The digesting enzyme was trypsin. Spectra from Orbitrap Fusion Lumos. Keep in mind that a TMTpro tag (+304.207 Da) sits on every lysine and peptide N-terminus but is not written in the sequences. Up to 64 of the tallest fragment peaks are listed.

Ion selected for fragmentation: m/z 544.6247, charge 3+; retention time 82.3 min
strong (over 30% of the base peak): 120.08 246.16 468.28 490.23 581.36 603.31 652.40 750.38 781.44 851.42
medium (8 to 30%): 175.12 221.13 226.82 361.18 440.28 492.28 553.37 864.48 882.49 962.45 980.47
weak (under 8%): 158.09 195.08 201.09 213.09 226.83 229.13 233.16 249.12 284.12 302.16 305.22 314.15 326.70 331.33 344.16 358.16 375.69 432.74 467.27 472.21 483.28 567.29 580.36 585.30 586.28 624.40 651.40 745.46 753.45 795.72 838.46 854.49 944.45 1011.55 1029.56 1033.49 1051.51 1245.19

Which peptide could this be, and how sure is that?
YIAETFLEDAR
Match probability: 0.99

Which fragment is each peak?
175.12 y(1)+ | 246.16 y(2)+ | 361.18 y(3)+ | 490.23 y(4)+ | 603.31 y(5)+ | 302.16 y(5)++ | 750.38 y(6)+ | 375.69 y(6)++ | 851.42 y(7)+ | 980.47 y(8)+ | 1051.51 y(9)+ | 468.28 b(1)+ | 581.36 b(2)+ | 652.40 b(3)+ | 781.44 b(4)+ | 882.49 b(5)+ | 1029.56 b(6)+ | 158.09 y(1)-NH3+ | 229.13 y(2)-NH3+ | 344.16 y(3)-NH3+ | 472.21 y(4)-H2O+ | 585.30 y(5)-H2O+ | 586.28 y(5)-NH3+ | 962.45 y(8)-H2O+ | 1033.49 y(9)-H2O+ | 864.48 b(5)-H2O+ | 1011.55 b(6)-H2O+ | 440.28 a(1)+ | 553.37 a(2)+ | 624.40 a(3)+ | 753.45 a(4)+ | 854.49 a(5)+ | 201.09 int AE | 221.13 int TF-CO | 249.12 int TF | 358.16 int LED | 120.08 immonium F | 305.22 cleaved tag

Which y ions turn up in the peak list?
y1, y2, y3, y4, y5, y6, y7, y8 and y9.

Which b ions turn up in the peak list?
b1, b2, b3, b4, b5 and b6.

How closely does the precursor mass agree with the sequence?
Error in ppm: -0.3 (calculated m/z 544.6249).

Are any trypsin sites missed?
It has none.